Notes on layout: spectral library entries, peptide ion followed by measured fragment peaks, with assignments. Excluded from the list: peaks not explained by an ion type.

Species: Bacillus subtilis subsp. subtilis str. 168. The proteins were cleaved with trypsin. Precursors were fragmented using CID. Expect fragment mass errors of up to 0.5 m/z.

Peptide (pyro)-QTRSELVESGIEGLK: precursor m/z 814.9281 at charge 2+
317.3|29.21 y3+
446.3|17.74 y4+
568.3|12.21 b5-NH3+
585.3|34.21 b5+
586.3|10.14 b5+ isotope
698.4|31.81 b6+
699.5|10.49 b6+ isotope
703.5|65.57 y7+
769.5|23.68 a7+
797.5|100.00 b7+
798.5|24.20 b7+ isotope
806.2|49.86 prec-H2O++
832.5|25.73 y8+
833.6|11.54 y8+ isotope
898.6|10.24 a8+
926.5|87.67 b8+
927.7|30.70 b8+ isotope
931.6|23.24 y9+
1013.5|23.18 b9+
1044.7|25.84 y10+
1045.7|11.90 y10+ isotope
1070.6|48.90 b10+
1071.6|28.21 b10+ isotope
1155.8|26.57 y11-H2O+ or a11+
1183.7|41.20 b11+
1184.7|26.28 b11+ isotope
1284.8|11.50 a12+
1312.7|78.26 b12+
1313.7|45.51 b12+ isotope
1369.8|65.89 b13+
1370.8|38.88 b13+ isotope
1482.9|45.47 b14+
1483.9|36.92 b14+ isotope
Certainty: confident, 99%

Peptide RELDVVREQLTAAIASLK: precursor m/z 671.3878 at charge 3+
347.3|4.86 y3+
418.3|5.43 y4+
514.3|36.28 b4+
515.3|7.31 b4+ isotope
661.6|8.55 b11-H2O++
706.2|22.06 b12++
741.6|100.00 b13++
750.2|58.69 y14++
798.3|59.38 b14++
833.8|51.56 b15++
868.3|73.00 b7+ or b16-H2O++
877.2|71.83 b16++
924.6|15.73 b17-H2O++
928.9|12.59 y17++
933.9|41.77 b17++
Certainty: confident, 99%

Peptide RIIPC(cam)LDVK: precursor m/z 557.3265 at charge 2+
246.2|27.51 y2+
383.2|18.54 b3+
384.3|2.20 b3+ isotope
480.5|2.16 b4+
548.5|30.96 prec-H2O++
640.5|4.75 b5+
731.4|12.76 y6+
732.5|4.87 y6+ isotope
753.5|4.38 b6+
851.5|2.50 b7-NH3+
868.6|100.00 b7+
869.6|32.45 b7+ isotope
967.7|19.10 b8+
968.6|6.51 b8+ isotope
Certainty: confident, 98%

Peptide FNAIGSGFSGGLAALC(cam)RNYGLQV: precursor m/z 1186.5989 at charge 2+
849.6|26.54 y7+
964.2|32.52 y19++
979.2|27.66 b19++
1009.6|45.90 y8+
1010.6|27.54 y8+ isotope
1020.6|26.42 y20++
1090.7|18.97 b12-H2O+
1108.6|12.83 b12+
1122.6|40.77 y9+
1123.7|29.47 y9+ isotope
1128.4|100.00 b22++
1264.9|39.55 y11+
1265.8|19.04 y11+ isotope
1346.9|14.07 b15-NH3+
1434.9|14.53 y13+
1492.0|27.88 y14+
1493.0|13.39 y14+ isotope
1578.9|47.09 y15+
1580.0|29.00 y15+ isotope
1726.0|14.03 y16+
1927.1|42.87 y19+
1928.2|17.49 y19+ isotope
1957.1|15.95 b19+
Certainty: confident, 99%

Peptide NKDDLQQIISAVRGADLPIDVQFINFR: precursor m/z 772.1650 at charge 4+
322.3|3.01 y2+
436.2|12.47 y3+
549.4|18.97 y4+
550.4|3.49 y4+ isotope
625.0|11.85 y10++
696.4|33.42 y5+
697.5|11.97 y5+ isotope
741.7|8.96 b13++
754.7|27.37 b21+++
805.6|12.85 b15++
824.5|24.67 y6+
825.5|7.32 y6+ isotope
846.8|42.46 b23+++
863.3|26.56 b16++
884.5|15.14 b24+++
919.8|100.00 b17++
971.4|13.59 b26+++
1024.9|21.64 b19++
1038.7|8.98 y8+
1039.7|4.32 y8+ isotope
1082.4|52.10 b20++
1132.0|12.68 b21++
Certainty: confident, 99%